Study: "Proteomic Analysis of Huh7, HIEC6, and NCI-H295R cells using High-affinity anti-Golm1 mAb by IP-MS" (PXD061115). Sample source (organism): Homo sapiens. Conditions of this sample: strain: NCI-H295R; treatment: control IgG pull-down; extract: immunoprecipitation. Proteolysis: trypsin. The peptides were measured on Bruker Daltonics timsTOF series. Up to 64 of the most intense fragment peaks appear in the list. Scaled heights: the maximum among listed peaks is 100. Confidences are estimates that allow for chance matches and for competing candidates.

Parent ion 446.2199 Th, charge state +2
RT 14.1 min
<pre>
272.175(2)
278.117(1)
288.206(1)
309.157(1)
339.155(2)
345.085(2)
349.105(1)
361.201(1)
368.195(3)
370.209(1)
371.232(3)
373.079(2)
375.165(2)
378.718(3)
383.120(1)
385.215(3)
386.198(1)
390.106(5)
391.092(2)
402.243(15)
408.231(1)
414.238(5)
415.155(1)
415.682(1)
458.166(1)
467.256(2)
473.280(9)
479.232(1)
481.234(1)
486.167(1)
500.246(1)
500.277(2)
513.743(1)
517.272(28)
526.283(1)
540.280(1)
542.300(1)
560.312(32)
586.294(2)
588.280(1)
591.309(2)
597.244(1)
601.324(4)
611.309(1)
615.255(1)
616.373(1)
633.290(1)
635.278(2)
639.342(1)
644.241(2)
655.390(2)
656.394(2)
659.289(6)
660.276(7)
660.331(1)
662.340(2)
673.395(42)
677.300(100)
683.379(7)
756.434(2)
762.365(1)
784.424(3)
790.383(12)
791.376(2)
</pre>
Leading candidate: TLC[+57.0215]DNLR [confident, 98%]
Theoretical neutral mass: 890.4280 Da; Mass error: -3.1 ppm; Explained intensity: 51%; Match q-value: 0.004; Stretches of unproven order: L6-R7
Annotation: 288.21 is y2+, 402.24 is y3+, 517.27 is y4+, 677.30 is y5+, 339.16 is y5++, 790.38 is y6+, 375.17 is b3+, 385.22 is y3-NH3+, 500.25 is y4-NH3+, 659.29 is y5-H2O+, 660.28 is y5-NH3+, 390.11 is int C[+57.0215]DN